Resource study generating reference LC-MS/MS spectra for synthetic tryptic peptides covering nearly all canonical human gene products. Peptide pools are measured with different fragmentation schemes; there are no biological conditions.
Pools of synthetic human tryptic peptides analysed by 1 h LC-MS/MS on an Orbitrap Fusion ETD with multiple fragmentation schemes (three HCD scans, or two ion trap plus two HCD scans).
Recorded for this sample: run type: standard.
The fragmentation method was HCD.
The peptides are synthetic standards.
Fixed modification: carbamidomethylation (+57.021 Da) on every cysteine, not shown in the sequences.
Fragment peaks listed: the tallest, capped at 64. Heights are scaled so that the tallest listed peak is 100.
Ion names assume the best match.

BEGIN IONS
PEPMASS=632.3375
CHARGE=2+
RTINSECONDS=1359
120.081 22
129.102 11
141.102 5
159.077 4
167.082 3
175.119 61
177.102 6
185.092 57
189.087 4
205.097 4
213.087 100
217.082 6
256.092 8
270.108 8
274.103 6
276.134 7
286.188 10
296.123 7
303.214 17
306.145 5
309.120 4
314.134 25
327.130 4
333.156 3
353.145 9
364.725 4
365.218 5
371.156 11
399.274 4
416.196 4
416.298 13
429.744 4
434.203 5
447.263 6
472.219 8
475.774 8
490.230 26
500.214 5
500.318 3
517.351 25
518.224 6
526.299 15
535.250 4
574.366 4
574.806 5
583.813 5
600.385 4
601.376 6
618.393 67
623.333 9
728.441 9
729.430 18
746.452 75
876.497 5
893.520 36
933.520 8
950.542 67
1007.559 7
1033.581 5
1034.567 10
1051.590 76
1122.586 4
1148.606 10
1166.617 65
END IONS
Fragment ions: {"175.119": "y1", "303.214": "y2", "416.298": "y3", "517.351": "y4", "618.393": "y5", "746.452": "y6", "893.520": "y7", "447.263": "y7 2+", "950.542": "y8", "475.774": "y8 2+", "1051.590": "y9", "526.299": "y9 2+", "1166.617": "y10", "583.813": "y10 2+", "213.087": "b2", "314.134": "b3", "371.156": "b4", "518.224": "b5", "286.188": "y2-NH3", "399.274": "y3-NH3", "500.318": "y4-NH3", "600.385": "y5-H2O", "728.441": "y6-H2O", "729.430": "y6-NH3", "364.725": "y6-H2O 2+", "365.218": "y6-NH3 2+", "876.497": "y7-NH3", "933.520": "y8-NH3", "1033.581": "y9-H2O", "1034.567": "y9-NH3", "1148.606": "y10-H2O", "574.806": "y10-H2O 2+", "296.123": "b3-H2O", "353.145": "b4-H2O", "500.214": "b5-H2O", "185.092": "a2", "490.230": "a5", "623.333": "precursor-H2O 2+", "159.077": "internal TG", "177.102": "internal GF-CO", "189.087": "internal DT-CO", "205.097": "internal GF", "217.082": "internal DT", "256.092": "internal DTG-H2O", "274.103": "internal DTG", "276.134": "internal FQ", "306.145": "internal TGF", "333.156": "internal GFQ", "434.203": "internal TGFQ", "120.081": "imm. F"}
Candidate peptides:
#1 PDTGFQTTIKR (99%)
Modified residues: none
Elemental formula: C55H90N16O18
Precursor mass error: -1.1 ppm
Matched intensity: 93%
Order not shown by the fragments: none